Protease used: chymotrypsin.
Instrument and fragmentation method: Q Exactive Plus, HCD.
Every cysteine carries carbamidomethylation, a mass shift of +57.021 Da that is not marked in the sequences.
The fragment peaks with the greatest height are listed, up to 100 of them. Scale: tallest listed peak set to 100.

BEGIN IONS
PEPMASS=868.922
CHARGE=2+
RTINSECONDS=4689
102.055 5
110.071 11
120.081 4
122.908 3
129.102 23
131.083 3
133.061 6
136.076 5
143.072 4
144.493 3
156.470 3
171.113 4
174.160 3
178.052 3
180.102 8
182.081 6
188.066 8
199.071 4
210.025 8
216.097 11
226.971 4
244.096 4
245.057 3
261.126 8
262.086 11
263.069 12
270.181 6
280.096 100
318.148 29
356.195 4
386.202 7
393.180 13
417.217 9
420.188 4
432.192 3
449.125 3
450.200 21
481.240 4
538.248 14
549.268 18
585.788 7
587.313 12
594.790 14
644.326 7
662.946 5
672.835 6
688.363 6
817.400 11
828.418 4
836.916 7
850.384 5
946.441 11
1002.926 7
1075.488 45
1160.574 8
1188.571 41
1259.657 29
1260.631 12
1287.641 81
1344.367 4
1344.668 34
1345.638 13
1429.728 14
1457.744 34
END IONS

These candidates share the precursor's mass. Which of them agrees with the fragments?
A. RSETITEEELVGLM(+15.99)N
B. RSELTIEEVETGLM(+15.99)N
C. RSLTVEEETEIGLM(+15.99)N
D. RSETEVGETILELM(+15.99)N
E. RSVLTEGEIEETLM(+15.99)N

Result: A, RSETITEEELVGLM(+15.99)N. Per candidate, the matched b and y ions number 18 for A, 10 for B, 9 for C, 6 for D and 6 for E.

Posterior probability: 99%
Assignments: immonium E = 102.055 | y1 = 133.061 | internal GL = 171.113 | y2-64 = 216.097 | internal LM(+15.99) = 261.126 | y2-18 = 262.086 | y2-17 = 263.069 | internal LVG = 270.181 | y2 = 280.096 | internal GLM(+15.99) = 318.148 | y4-64 = 386.202 | y3 = 393.180 | internal VGLM(+15.99) = 417.217 | y4-18 = 432.192 | y4 = 450.200 | b9(2+) = 538.248 | y5 = 549.268 | b10-18(2+) = 585.788 | b5 = 587.313 | b10(2+) = 594.790 | b11(2+) = 644.326 | b12(2+) = 672.835 | b6 = 688.363 | b7 = 817.400 | prec-64(2+) = 836.916 | b8 = 946.441 | b9 = 1075.488 | a10 = 1160.574 | b10 = 1188.571 | b11 = 1287.641 | b12 = 1344.668 | b13 = 1457.744